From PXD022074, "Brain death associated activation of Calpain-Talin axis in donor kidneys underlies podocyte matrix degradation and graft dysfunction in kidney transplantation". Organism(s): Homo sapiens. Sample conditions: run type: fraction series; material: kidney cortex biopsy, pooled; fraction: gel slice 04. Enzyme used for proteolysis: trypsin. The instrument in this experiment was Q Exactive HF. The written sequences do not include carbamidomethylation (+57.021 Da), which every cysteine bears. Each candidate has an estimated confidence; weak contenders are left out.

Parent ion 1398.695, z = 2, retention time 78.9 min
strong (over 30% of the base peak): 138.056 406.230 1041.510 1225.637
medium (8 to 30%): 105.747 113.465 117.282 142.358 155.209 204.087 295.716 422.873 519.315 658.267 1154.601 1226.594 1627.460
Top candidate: NADDLEVSSDIIEAVAISSNSFITTGK [toss-up]
Ions assigned:
  406.23 y4
  519.32 y5
  658.27 b6
  1041.51 y10
  1154.60 y11
  1225.64 y12